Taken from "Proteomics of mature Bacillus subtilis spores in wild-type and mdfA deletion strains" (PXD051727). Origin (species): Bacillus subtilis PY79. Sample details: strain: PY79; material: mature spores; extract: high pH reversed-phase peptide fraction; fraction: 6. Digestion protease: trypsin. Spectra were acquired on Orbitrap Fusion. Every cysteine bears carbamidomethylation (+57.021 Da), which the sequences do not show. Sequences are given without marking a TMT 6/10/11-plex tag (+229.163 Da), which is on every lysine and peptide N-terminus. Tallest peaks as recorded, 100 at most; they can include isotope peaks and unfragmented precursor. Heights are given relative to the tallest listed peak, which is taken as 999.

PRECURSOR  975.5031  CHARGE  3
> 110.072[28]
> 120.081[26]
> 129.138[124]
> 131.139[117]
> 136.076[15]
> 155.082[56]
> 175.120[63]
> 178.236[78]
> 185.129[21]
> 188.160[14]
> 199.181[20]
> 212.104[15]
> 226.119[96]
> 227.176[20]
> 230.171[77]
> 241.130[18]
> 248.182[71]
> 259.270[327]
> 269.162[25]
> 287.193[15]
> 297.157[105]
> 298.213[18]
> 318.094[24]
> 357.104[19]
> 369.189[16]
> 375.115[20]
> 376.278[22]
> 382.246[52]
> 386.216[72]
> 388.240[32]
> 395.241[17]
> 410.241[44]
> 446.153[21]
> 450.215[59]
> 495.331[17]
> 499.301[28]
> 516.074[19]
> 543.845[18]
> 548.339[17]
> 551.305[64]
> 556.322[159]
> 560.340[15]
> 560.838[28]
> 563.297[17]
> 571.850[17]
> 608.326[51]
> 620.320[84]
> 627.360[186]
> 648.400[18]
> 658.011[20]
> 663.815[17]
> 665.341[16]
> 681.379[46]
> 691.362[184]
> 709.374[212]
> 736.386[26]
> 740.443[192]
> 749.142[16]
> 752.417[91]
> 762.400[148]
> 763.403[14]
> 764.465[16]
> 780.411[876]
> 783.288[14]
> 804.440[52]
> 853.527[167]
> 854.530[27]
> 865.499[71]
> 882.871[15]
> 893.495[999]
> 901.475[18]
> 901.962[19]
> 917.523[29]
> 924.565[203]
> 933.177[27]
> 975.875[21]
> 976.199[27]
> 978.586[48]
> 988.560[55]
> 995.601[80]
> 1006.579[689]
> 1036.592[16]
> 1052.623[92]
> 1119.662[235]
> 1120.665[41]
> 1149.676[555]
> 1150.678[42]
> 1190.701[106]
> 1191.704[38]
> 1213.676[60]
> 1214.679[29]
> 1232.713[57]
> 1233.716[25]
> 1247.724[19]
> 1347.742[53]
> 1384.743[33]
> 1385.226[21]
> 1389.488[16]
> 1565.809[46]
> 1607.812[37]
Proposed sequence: GTYGTALLLAGSDDM[Oxidation]PGAALLAGLGAM[Oxidation]R
Chance of being right: 0.99
Formula: C123[13C]4H211N32[15N]O41S2
Error: -3.8 ppm
Backbone bonds with an ion: 20 of 27
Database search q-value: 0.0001
Protein: ADP-dependent (S)-NAD(P)H-hydrate dehydratase (nnrD, P94368)
Measured neutral mass: 2923.487 Da
Residues whose order the peaks leave open: S12-M15, P16-A18, G25-M27
Identified fragments: b(7) 893.495, b(6) 780.411, b(8) 1006.579, y(13)-CH4SO 1149.676, b(9) 1119.662, b(5) 709.374, y(10)-CH4SO 924.565, y(8)-CH4SO 740.443, y(7)-CH4SO 627.360, y(7) 691.362, y(9)-CH4SO 853.527, y(6)-CH4SO 556.322, b(6)-H2O 762.400, reporter ion 129.138, reporter ion 131.139, b(10) 1190.701, internal-PGAA 297.157, internal-PGA 226.119, y(12)-CH4SO 1052.623, a(6) 752.417, y(6) 620.320, y(11)-CH4SO 995.601, tag ion 230.171, y(4)-CH4SO 386.216, a(7) 865.499, b(3) 551.305, y(1) 175.120, y(13) 1213.676, y(4) 450.215, internal-PG 155.082, y(10) 988.560, y(8) 804.440, b(4) 608.326, a(8) 978.586, a(5) 681.379, internal-PGAAL 410.241, y(13)-CH4SO M+1 1150.678, b(9) M+1 1120.665, b(10) M+1 1191.704, b(2) 388.240, y(13) M+1 1214.679, y(9) 917.523, y(5)-CH4SO 499.301, y(9)-CH4SO M+1 854.530, internal-SDD 318.094, internal-AL 185.129, internal-LL-CO 199.181, internal-GSDD 375.115, internal-LL 227.176, b(11) 1247.724, internal-ALL 298.213, y(5) 563.297, imm. Y 136.076, b(1) 287.193, b(6)-H2O M+1 763.403